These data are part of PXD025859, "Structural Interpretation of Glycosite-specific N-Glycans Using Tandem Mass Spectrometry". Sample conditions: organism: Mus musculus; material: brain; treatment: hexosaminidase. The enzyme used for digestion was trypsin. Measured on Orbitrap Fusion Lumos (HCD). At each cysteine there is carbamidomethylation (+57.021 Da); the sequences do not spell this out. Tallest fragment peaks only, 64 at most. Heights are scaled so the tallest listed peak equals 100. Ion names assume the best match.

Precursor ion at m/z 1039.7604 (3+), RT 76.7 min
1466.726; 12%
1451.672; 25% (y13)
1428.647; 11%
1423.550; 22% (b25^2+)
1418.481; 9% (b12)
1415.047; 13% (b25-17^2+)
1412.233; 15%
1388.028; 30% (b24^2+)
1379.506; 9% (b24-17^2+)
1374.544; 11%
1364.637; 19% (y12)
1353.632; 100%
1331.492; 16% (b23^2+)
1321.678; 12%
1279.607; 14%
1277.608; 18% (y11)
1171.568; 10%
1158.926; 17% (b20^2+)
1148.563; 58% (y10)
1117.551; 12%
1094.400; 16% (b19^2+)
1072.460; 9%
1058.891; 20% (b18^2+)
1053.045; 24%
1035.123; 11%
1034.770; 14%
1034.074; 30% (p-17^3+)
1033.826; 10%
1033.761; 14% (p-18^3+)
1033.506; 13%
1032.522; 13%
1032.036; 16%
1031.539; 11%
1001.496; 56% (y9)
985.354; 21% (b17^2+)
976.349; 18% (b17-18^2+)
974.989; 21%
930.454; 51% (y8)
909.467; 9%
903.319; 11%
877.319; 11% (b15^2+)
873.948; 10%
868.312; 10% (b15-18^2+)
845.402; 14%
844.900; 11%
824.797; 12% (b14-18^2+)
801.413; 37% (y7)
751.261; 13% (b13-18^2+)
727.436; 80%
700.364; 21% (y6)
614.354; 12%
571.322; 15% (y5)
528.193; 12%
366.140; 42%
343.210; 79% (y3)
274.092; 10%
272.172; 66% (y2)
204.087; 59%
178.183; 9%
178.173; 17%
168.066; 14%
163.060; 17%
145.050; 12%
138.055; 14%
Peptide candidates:
1) T(+79.97)DSTHSSNESEYTFSSEFAETEDIAPR [0.30]
2) TDSTHS(+79.97)SNESEYTFSSEFAETEDIAPR [0.15]
3) TDS(+79.97)THSSNESEYTFSSEFAETEDIAPR [0.15]
4) TDSTHSSNESEY(+79.97)TFSSEFAETEDIAPR [0.15]
These differ only in where the modification sits.
Measured neutral mass: 3116.259 Da